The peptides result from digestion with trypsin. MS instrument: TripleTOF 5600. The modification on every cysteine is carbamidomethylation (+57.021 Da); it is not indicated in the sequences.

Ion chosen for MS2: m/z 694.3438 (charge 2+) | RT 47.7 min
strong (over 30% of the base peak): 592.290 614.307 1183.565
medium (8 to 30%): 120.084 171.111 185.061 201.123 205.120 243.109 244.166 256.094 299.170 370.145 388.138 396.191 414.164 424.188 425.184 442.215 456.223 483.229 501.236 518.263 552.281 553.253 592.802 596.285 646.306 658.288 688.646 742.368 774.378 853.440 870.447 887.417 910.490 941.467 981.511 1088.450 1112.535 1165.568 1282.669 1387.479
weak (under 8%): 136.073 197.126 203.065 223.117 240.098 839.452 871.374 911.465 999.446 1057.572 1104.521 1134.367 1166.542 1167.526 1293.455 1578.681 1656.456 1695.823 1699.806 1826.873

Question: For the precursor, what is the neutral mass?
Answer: 1386.673 Da, where the mass equals 2 times (m/z − 1.00728).

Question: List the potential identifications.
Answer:
- DSAGGLLQQAGNAVS	0.99

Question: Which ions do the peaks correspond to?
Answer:
1183.565 → b13
614.307 → b7
501.236 → b6
742.368 → b8
483.229 → b6-H2O
646.306 → y7
256.094 → b3-H2O
205.120 → y2
518.263 → y6
243.109 → AGN internal
870.447 → b9
299.170 → AGGL internal
1165.568 → b13-H2O
941.467 → b10
1112.535 → b12
774.378 → y8
203.065 → b2
1057.572 → y11
1166.542 → b13-NH3

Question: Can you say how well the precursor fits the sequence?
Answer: Theoretical m/z 694.3442; mass error -0.6 ppm.

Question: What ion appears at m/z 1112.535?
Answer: m/z 1112.535 = b12; the first 12 residues (DSAGGLLQQAGN), charge 1+.